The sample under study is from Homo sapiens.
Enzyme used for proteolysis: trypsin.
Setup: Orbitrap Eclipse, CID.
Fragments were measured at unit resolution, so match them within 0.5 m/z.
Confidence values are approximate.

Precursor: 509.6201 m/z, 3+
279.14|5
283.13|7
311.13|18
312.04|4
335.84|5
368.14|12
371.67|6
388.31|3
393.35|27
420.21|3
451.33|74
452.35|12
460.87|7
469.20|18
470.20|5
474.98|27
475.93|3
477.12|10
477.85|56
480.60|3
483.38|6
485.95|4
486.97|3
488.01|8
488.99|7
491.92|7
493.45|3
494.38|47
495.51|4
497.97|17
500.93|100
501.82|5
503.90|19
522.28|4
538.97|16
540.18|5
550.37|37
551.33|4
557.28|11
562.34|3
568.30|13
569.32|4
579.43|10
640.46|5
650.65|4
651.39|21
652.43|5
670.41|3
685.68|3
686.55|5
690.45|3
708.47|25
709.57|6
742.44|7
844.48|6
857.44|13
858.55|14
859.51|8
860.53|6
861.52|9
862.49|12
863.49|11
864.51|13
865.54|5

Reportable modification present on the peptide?
Yes, list a TMTpro tag on the N-terminus and a TMTpro tag on K7.

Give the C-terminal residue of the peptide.
Lysine (K).

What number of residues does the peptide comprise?
The peptide is 7 residues long.

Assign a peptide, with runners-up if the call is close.
[+304.2071]-DHIDYQK[+304.2071]
Confidence in the match: 0.99

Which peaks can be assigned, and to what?
451.33	y1
474.98	b5 2+
393.35	b4 2+
503.90	precursor-H2O 3+
538.97	b6 2+
857.44	y4
452.35	y1 M+1
557.28	b2
579.43	y2
742.44	y3
485.95	y5 2+
420.21	b1
670.41	b3